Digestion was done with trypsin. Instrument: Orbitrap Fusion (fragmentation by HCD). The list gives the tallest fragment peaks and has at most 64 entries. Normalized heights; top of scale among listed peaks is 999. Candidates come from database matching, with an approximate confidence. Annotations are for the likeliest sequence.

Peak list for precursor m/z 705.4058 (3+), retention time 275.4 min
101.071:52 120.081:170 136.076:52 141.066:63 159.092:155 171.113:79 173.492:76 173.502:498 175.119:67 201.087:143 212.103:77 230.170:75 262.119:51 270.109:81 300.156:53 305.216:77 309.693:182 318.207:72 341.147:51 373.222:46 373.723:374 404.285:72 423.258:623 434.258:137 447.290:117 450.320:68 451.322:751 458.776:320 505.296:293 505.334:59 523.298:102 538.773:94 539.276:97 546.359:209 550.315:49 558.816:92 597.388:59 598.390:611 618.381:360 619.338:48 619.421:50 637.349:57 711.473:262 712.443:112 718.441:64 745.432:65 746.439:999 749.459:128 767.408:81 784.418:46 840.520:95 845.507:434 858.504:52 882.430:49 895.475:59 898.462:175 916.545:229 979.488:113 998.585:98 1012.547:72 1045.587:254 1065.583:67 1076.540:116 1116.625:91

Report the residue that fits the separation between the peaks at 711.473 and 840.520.
The distance between the peaks is 129.047, which fits the residue mass of glutamate (E), 129.043.

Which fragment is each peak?
y1 = 451.322; y2 = 598.390; y3 = 711.473; y4 = 840.520; y6 = 998.585; b1 = 434.258; b2 = 505.296; b3 = 618.381; b4 = 746.439; b5 = 845.507; b6 = 916.545; b7 = 1045.587; b8 = 1116.625; a4 = 718.441; internal VA = 171.113; internal AE = 201.087; internal VAE = 300.156; immonium Q = 101.071; immonium F = 120.081; intact tag = 305.216

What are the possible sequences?
1. (tmtpro)-EALQVAEAGTELFK(tmtpro) | 99%

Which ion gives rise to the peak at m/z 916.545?
The peak at m/z 916.545 is b6: the first 6 residues (EALQVA), charge 1+.

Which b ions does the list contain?
b1, b2, b3, b4, b5, b6, b7 and b8.

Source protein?
U3 small nucleolar RNA-associated protein 6 homolog (Utp6, Q8VCY6), residues 388 to 401.